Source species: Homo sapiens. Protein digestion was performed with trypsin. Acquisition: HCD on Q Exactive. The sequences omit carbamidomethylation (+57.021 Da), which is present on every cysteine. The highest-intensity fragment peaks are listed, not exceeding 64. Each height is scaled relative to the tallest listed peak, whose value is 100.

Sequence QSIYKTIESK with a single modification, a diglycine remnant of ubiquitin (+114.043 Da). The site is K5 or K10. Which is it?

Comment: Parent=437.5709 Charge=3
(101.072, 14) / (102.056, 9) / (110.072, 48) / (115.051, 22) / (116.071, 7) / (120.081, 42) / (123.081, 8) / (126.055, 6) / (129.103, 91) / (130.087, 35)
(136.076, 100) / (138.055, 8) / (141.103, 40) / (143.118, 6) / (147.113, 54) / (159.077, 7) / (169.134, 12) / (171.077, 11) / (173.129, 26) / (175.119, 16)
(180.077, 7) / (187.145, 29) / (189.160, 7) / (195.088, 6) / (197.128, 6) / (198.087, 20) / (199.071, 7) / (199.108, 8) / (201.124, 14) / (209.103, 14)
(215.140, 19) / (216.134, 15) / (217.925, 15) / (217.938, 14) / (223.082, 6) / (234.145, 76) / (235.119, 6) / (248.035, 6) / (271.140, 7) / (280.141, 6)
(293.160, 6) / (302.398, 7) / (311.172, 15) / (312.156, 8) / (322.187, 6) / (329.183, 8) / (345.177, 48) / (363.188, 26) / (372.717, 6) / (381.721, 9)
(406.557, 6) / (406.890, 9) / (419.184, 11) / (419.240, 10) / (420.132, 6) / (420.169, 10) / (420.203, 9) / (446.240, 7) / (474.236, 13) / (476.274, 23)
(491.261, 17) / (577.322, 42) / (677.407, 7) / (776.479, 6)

QSIYK[GG]TIESK, modified at K5. There is a fit between y1 at 147.113, y2 at 234.145 and y5 at 577.322 and K5, and none between y1 at 147.113, y2 at 234.145 and y5 at 577.322 and K10.

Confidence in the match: 0.99
Peaks accounted for:
a1 101.072
imm. E 102.056
y1-H2O 129.103
y1-NH3 130.087
imm. Y 136.076
y1 147.113
int. SI-CO 173.129
int. TI-CO 187.145
int. TI-H2O 197.128
b2-H2O 198.087
b2-NH3 199.071
int. SI 201.124
int. TI 215.140
y2-H2O 216.134
y2 234.145
b3-H2O 311.172
b3-NH3 312.156
b3 329.183
y3-H2O 345.177
y3 363.188
b4-H2O 474.236
y4 476.274
y5 577.322